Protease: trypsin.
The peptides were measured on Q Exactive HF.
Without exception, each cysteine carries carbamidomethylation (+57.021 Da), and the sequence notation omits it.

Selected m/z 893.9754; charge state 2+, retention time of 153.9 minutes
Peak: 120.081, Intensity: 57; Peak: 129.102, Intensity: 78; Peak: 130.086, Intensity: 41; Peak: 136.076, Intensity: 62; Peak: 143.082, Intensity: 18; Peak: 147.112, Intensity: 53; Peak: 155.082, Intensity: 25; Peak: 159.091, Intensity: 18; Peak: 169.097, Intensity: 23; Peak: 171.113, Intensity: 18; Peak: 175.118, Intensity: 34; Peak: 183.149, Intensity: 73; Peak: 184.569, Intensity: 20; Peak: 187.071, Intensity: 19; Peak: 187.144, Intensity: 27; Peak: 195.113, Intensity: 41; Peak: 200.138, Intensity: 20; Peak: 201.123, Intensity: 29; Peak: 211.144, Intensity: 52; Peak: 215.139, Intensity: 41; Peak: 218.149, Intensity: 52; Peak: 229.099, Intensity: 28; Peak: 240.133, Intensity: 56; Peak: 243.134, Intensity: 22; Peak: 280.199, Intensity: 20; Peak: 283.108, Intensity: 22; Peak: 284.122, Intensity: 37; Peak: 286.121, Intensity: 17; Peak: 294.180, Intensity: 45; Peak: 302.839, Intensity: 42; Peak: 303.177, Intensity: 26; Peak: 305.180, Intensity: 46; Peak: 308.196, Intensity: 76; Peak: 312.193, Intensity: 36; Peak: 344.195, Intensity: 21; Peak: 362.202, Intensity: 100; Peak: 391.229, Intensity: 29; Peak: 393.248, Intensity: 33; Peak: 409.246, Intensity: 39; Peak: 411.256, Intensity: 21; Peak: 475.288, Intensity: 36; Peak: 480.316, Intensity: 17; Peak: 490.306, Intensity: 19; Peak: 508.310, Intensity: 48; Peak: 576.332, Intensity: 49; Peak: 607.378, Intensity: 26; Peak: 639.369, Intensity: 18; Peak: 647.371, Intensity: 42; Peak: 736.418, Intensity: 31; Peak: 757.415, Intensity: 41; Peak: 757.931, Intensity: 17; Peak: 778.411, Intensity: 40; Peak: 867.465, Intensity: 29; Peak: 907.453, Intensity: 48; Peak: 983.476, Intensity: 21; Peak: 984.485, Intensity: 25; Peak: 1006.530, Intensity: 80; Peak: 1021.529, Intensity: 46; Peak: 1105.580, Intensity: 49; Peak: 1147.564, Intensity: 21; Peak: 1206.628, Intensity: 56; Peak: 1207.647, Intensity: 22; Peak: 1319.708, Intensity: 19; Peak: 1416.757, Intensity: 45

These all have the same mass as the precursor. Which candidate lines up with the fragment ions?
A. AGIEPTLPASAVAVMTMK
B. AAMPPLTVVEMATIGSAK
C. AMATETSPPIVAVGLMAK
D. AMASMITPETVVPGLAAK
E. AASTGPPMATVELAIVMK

Answer: B (AAMPPLTVVEMATIGSAK).

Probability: 99%
Identified fragments:
147.112,y1
218.149,y2
305.180,y3
362.202,y4
475.288,y5
576.332,y6
647.371,y7
778.411,y8
907.453,y9
1006.530,y10
1105.580,y11
1206.628,y12
1319.708,y13
1416.757,y14
757.415,y15++
143.082,b2
129.102,y1-H2O
130.086,y1-NH3
200.138,y2-H2O
201.123,y2-NH3
344.195,y4-H2O
294.180,internal PLT-H2O
308.196,internal PPL
312.193,internal PLT
409.246,internal PPLT
411.256,internal PLTV
508.310,internal PPLTV
607.378,internal PPLTVV
639.369,internal PLTVVE